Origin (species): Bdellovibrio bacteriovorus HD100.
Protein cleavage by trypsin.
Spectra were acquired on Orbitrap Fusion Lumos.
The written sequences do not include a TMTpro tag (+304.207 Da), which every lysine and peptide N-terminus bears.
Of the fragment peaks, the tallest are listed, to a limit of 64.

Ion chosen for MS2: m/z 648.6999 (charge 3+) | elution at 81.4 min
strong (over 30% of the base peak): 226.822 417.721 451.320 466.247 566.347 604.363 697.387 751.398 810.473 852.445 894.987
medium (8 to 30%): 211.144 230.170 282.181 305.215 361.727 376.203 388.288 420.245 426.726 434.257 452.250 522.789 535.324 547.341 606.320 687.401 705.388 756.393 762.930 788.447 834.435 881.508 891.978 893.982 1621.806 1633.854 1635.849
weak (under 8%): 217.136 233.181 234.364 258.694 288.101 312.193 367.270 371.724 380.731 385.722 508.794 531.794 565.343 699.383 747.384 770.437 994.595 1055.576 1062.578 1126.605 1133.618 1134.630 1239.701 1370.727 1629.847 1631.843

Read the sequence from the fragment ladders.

Precursor at m/z 648.6999 and 3+, hence neutral mass 1943.078 Da.

y ladder (C-terminus first), start = water + proton (19.018):
y1 451.320: +432.302 = K(+304.21)
y2 566.347: +115.027 = D
y(n) 1055.576: +489.229 = a gap of unknown composition
y(n) 1126.605: +71.029 = A
y(n) 1239.701: +113.096 = L/I
The gap from the last y ion to the whole peptide (MH+) is 704.38, which corresponds to a gap of unknown composition

b series, N-terminal residue first, counted from a proton (1.007):
b1 420.245: +419.238 = D with the terminal +304.21
b2 606.320: +186.075 = W
b3 705.388: +99.068 = V

These singly charged ions give only part of the sequence: DWVLA(489.229 Da)DK. L = Leu or Ile.

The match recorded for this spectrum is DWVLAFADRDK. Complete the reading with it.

489.229: FADR, 489.234 by calculation
Total: 1943.076 Da calculated, 1943.078 Da from the precursor.

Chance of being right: 90%
Peaks accounted for:
m/z 451.32: y1
m/z 566.35: y2
m/z 361.73: y3++
m/z 1055.58: y6
m/z 1126.61: y7
m/z 1239.70: y8
m/z 762.93: y10++
m/z 420.25: b1
m/z 606.32: b2
m/z 705.39: b3
m/z 747.38: b10++
m/z 305.22: cleaved tag
Probable second peptide in the scan: EIGM[Oxidation]TPLALMDK [z=3] - b2 547.34, b3 604.36, y3 697.39, b4 751.40, y4 810.47, b5 852.45, y5 881.51, y6 994.60, b7 1062.58, b8 1133.62